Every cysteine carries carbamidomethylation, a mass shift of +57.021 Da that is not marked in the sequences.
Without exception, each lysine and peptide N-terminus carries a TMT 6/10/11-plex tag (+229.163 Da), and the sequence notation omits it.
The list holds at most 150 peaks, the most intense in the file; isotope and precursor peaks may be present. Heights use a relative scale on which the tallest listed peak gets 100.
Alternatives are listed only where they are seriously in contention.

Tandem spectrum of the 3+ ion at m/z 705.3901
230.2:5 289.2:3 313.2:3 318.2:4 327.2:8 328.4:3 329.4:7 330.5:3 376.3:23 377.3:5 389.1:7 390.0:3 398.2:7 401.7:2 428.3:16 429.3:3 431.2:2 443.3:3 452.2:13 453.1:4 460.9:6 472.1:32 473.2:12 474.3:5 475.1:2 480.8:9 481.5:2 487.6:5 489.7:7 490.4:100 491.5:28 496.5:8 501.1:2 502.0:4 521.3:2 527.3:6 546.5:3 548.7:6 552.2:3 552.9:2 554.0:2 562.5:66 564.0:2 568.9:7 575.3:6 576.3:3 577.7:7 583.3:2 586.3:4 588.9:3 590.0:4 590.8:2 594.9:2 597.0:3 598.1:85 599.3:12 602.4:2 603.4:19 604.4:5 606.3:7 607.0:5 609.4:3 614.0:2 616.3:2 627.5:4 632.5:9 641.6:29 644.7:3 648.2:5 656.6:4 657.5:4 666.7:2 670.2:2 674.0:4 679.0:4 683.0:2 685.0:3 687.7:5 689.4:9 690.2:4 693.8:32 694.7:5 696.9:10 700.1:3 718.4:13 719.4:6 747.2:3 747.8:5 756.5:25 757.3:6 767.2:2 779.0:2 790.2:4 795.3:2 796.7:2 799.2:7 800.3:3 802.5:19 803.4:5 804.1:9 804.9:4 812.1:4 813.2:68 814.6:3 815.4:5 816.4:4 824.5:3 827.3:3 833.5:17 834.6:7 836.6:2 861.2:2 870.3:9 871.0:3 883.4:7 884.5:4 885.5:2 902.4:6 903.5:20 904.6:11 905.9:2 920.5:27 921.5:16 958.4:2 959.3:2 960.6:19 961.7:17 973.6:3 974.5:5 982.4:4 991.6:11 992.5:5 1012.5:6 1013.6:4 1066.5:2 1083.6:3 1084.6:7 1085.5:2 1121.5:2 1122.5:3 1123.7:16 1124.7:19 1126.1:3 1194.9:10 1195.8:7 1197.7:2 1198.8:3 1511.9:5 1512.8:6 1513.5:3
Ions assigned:
376.3,y(1)
490.4,y(2)
603.4,y(3)
718.4,y(4)
833.5,y(5)
920.5,y(6)
991.6,y(7)
606.3,y(9)++
428.3,b(2)
689.4,b(5)
802.5,b(6)
960.6,b(8)
480.8,b(8)++
1123.7,b(9)
562.5,b(9)++
598.1,b(10)++
641.6,b(11)++
756.5,b(13)++
813.2,b(14)++
870.3,b(15)++
973.6,y(7)-H2O
974.5,y(7)-NH3
472.1,b(8)-H2O++
804.1,b(14)-H2O++
632.5,b(4) or b(11)-H2O++
903.5,y(6)-NH3 or b(7)
377.3,y(1) M+1
429.3,b(2) M+1
491.5,y(2) M+1
690.2,b(5) M+1
719.4,y(4) M+1
803.4,b(6) M+1
834.6,y(5) M+1
921.5,y(6) M+1
992.5,y(7) M+1
Proposed sequence: VVFGGLTGYASDDINK
Match probability: 99%
Calculated mass: 2113.1461 Da
Precursor error: +1.1 ppm
Share of listed intensity explained: 58%
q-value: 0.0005
Source protein: dolichyl-diphosphooligosaccharide--protein glycotransferase (PAPYR_2101, A0ABQ8UQT7)
Residues: 1443-1458
Protein's organism: Paratrimastix pyriformis
Measured neutral mass: 2113.148 Da
Residues the ladder does not order: V1-V2, F3-G5

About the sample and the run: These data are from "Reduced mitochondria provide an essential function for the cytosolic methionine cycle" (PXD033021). Organism: Paratrimastix pyriformis. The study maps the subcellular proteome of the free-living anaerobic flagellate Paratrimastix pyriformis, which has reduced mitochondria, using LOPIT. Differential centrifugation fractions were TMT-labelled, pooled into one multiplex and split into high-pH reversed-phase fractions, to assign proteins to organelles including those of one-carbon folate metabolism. Recorded for this sample: material: cells; tmt channels: differential centrifugation subcellular fractions (LOPIT). Protein cleavage by trypsin. MS/MS on Orbitrap Fusion, fragmentation by CID. Expect fragment mass errors of up to 0.5 m/z.